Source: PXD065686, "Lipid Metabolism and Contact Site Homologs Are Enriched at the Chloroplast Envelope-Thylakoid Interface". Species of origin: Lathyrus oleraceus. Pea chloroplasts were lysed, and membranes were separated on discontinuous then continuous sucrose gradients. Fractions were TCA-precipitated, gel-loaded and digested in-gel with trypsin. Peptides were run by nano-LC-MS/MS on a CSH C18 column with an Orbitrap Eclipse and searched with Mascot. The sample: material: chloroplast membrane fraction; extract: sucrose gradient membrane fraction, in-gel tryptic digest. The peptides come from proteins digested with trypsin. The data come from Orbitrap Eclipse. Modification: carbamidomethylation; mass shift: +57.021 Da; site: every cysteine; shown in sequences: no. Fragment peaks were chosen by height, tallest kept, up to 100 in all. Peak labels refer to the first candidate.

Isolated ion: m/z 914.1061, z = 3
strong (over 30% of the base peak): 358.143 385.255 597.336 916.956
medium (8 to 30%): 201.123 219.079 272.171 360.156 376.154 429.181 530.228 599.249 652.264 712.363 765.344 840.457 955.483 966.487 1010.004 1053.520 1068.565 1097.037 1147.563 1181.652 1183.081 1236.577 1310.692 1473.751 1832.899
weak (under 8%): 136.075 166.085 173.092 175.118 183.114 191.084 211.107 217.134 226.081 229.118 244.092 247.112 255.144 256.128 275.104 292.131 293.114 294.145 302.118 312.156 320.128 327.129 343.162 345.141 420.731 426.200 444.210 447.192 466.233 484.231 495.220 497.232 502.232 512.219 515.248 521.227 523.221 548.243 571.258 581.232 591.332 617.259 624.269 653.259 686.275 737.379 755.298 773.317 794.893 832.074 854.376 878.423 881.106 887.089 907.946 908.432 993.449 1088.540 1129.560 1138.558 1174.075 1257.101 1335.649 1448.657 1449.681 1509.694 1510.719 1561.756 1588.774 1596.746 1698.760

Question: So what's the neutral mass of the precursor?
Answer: Take the m/z, subtract 1.00728, multiply what remains by 3, and you get 2739.296 Da.

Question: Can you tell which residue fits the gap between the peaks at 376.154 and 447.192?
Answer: They sit 71.038 apart, and that matches alanine (A) (residue mass 71.037).

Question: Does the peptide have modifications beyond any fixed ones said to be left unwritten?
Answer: Modified: yes (oxidation on M3).

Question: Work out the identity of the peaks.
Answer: {"175.118": "y1 +R", "272.171": "y2 +P", "385.255": "y3 +I", "597.336": "y5 +PD", "712.363": "y6 +D", "840.457": "y7 +K", "420.731": "y7 2+", "955.483": "y8 +D", "1068.565": "y9 +L", "1181.652": "y10 +I", "591.332": "y10 2+", "1310.692": "y11 +E", "1473.751": "y12 +Y", "737.379": "y12 2+", "1588.774": "y13 +D", "794.893": "y13 2+", "1832.899": "y15 +PF", "916.956": "y15 2+", "966.487": "y16 2+ +V", "1010.004": "y17 2+ +S", "1053.520": "y18 2+ +S", "1097.037": "y19 2+ +S", "1147.563": "y20 2+ +T", "1183.081": "y21 2+ +A", "229.118": "b2 +EV", "376.154": "b3 +M[Oxidation]", "447.192": "b4 +A", "548.243": "b5 +T", "255.144": "y2-NH3", "907.946": "y15-H2O 2+", "1138.558": "y20-H2O 2+", "1174.075": "y21-H2O 2+", "211.107": "b2-H2O", "312.156": "b3-CH4SO", "358.143": "b3-H2O", "429.181": "b4-H2O", "530.228": "b5-H2O", "617.259": "b6-H2O", "201.123": "a2", "908.432": "prec-NH3 3+", "173.092": "internal-AT", "191.084": "internal-M[Oxidation]A-CO", "219.079": "internal-M[Oxidation]A", "247.112": "internal-VM[Oxidation]", "275.104": "internal-YE-H2O", "293.114": "internal-YE", "302.118": "internal-M[Oxidation]AT-H2O", "320.128": "internal-M[Oxidation]AT", "360.156": "internal-PFD", "521.227": "internal-DYEI", "523.221": "internal-PFDY", "652.264": "internal-PFDYE", "765.344": "internal-PFDYEI", "136.075": "Y immonium"}

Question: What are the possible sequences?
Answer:
1. EVM[Oxidation]ATSSSVPFDYEILDKDPDIPR (confidence 99%)

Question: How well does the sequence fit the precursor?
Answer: The calculated m/z comes out at 914.1056, for an error of +0.6 ppm.

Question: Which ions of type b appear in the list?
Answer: b2, b3, b4 and b5.